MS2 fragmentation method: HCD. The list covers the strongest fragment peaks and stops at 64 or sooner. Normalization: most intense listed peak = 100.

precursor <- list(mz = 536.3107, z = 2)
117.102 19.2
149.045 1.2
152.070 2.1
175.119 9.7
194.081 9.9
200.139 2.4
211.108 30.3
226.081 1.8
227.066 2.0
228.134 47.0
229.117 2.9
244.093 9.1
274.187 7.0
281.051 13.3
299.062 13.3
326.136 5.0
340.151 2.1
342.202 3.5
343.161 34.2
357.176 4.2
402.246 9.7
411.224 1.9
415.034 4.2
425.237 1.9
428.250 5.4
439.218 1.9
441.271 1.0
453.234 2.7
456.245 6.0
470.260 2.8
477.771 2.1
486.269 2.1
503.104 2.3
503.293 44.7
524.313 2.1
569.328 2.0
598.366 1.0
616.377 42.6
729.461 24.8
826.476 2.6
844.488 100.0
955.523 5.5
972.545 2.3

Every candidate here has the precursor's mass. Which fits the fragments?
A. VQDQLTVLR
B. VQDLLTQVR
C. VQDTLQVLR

B. Count the b and y ions that match: 6 for A, 12 for B and 6 for C.

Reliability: firm
Fragment ions:
y1	175.119
a2	200.139
b2-NH3	211.108
b2	228.134
int. DL	229.117
int. QD	244.093
y2	274.187
b3-NH3	326.136
int. DLL	342.202
b3	343.161
int. QDL	357.176
y3	402.246
a4	428.250
b4-NH3	439.218
b4	456.245
int. QDLL	470.260
y8-H2O++	477.771
y4-NH3	486.269
y4	503.293
b5	569.328
y5-H2O	598.366
y5	616.377
y6	729.461
y7-H2O	826.476
y7	844.488
y8-NH3	955.523
y8	972.545